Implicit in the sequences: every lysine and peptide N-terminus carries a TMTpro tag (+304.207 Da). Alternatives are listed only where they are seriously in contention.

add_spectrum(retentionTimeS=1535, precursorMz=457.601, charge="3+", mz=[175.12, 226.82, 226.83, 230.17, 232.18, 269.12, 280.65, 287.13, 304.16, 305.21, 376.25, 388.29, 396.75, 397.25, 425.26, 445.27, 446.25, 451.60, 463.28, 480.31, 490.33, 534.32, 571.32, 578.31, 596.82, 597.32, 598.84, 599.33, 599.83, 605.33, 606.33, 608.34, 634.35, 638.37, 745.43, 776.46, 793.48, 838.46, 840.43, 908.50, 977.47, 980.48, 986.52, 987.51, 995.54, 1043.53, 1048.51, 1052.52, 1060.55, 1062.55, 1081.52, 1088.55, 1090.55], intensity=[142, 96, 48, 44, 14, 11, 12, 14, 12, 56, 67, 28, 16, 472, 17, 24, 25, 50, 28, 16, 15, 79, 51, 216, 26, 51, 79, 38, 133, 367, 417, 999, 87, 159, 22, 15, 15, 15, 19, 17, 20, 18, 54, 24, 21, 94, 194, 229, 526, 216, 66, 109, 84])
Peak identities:
175.12,y1
304.16,y2
793.48,y4
397.25,y4^2
995.54,y6
376.25,b1
463.28,b2
578.31,b3
534.32,b5^2
598.84,b6^2
287.13,y2-NH3
776.46,y4-NH3
446.25,y5-NH3^2
445.27,b2-H2O
451.60,prec-H2O^3
305.21,cleaved tag
Putative peptide: ASDGKER, almost certain
Monoisotopic mass: 1369.7811 Da; Share of listed intensity explained: 23%; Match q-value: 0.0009; Stretches of unproven order: G4-K5

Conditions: Peptides were produced with trypsin as the protease. The instrument in this experiment was Orbitrap Fusion Lumos.